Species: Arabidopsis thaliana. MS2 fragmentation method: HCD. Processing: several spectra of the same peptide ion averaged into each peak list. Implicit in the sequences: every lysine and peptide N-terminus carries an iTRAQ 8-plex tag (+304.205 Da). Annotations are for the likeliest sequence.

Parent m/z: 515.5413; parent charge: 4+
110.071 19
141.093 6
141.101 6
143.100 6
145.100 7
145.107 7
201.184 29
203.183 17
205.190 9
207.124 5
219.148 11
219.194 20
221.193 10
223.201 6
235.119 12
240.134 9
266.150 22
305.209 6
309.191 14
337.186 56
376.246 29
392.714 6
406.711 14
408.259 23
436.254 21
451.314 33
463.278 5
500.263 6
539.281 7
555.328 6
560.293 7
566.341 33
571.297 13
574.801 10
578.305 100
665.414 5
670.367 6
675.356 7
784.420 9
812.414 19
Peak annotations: 451.314 is y1 +K; 566.341 is y2 +D; 665.414 is y3 +V; 376.246 is b1 +A; 463.278 is b2 +S; 578.305 is b3 +D; 675.356 is b4 +P; 812.414 is b5 +H; 406.711 is b5++; 539.281 is b8++ +PPA; 574.801 is b9++ +A; 560.293 is b3-H2O; 784.420 is a5; 207.124 is int. PH-CO; 235.119 is int. PH; 240.134 is int. PAA; 266.150 is int. PPA; 337.186 is int. PPAA; 436.254 is int. PPAAV; 500.263 is int. PHPPA; 571.297 is int. PHPPAA; 110.071 is immonium H; 305.209 is intact tag
Candidate: ASDPHPPAAVFVDK (0.99)
Mods: only the fixed ones; Calculated monoisotopic mass: 2058.1359 Da; Explained intensity: 70%; Cleavages seen: 10 of 13; From protein: Succinate--CoA ligase [ADP-forming] subunit alpha-1, mitochondrial (At5g08300, P68209); Protein positions: 43-56; Protein's organism: Arabidopsis thaliana; Order not fixed by the main ion series: P6-A8, V10-F11